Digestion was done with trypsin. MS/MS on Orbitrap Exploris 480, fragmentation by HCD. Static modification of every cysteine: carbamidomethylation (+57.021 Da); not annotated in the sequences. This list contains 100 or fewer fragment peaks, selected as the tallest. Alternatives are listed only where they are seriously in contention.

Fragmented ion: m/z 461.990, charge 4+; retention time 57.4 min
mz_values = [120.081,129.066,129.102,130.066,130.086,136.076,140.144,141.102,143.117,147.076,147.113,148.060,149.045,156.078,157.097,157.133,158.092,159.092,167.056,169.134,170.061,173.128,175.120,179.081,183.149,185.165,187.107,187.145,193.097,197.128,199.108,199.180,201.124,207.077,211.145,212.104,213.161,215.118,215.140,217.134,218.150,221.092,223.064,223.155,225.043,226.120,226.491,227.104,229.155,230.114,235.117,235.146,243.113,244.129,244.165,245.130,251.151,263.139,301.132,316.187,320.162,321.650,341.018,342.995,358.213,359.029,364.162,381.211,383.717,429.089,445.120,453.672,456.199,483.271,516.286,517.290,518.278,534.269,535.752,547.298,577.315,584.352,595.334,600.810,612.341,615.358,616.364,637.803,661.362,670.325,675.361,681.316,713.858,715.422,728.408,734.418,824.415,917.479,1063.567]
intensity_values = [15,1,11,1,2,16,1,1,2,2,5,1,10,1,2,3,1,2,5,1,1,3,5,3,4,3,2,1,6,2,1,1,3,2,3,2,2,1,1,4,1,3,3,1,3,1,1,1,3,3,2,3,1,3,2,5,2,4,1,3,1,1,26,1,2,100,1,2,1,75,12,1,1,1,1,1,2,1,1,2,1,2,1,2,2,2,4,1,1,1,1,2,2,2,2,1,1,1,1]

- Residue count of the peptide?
  Number of residues: 16.

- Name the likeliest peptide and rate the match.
  VGYVPEHFSTPIHYAK
Probability: 99%
Alternatives: none close

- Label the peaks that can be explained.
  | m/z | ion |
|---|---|
| 136.076 | immonium Y |
| 120.081 | immonium F |
| 129.102 | a2 |
| 147.113 | y1 |
| 316.187 | y5^2 |
| 201.124 | y2-NH3 |
| 600.810 | y10^2 |
| 130.086 | y1-NH3 |
| 518.278 | y4 |
| 381.211 | y3 |
| 157.097 | b2 |
| 713.858 | y12^2 |
| 728.408 | y6 |
| 516.286 | b5 |
| 320.162 | b3 |
| 1063.567 | y9 |
| 218.150 | y2 |